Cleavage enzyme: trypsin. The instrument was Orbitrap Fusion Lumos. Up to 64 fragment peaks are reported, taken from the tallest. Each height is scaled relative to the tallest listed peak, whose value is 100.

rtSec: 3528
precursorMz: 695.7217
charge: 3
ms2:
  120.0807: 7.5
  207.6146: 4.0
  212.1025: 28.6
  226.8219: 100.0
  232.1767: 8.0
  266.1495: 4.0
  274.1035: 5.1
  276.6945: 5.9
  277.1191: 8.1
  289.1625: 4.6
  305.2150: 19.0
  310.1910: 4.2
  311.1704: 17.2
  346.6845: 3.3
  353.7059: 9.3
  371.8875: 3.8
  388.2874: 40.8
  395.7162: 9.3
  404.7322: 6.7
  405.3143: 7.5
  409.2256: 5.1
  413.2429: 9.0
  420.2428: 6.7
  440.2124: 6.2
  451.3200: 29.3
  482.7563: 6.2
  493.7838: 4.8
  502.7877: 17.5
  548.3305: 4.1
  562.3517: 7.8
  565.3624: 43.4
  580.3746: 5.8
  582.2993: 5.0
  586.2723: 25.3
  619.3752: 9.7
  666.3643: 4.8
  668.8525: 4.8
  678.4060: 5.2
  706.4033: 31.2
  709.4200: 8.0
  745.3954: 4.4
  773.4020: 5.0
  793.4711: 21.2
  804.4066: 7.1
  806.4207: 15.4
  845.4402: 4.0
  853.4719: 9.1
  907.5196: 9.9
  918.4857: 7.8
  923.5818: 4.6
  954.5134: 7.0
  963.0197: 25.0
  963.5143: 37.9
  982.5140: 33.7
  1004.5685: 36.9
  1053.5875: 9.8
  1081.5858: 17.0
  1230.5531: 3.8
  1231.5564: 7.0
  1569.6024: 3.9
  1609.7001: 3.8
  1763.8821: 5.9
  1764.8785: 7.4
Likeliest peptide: SGEK[TMTpro]FEVPNVENK[TMTpro]
Estimated confidence: firm
Molecular formula: C80[13C]14H151N19[15N]4O29 | Theoretical neutral mass: 2084.1399 Da | Mass error: +1.6 ppm | Bonds covered: 9 of 12 | Species: Bdellovibrio bacteriovorus | Measured neutral mass: 2084.143 Da | Order taken from the database: S1-E3, V10-E11
Annotated peaks:
- Imm-F, 120.0807
- b(3)+, 274.1035
- tag ion, 305.2150
- int. VPN, 311.1704
- b(4)++, 353.7059
- int. EVPN, 440.2124
- y(1)+, 451.3200
- b(6)-H2O++, 482.7563
- y(6)-H2O++, 493.7838
- y(6)++, 502.7877
- y(2)-NH3+, 548.3305
- y(2)+, 565.3624
- int. GEK[TMTpro], 619.3752
- a(4)+, 678.4060
- b(4)+, 706.4033
- int. EK[TMTpro]F, 709.4200
- y(4)+, 793.4711
- b(5)+, 853.4719
- y(5)+, 907.5196
- b(6)+, 982.5140
- y(6)+, 1004.5685
- a(7)+, 1053.5875
- b(7)+, 1081.5858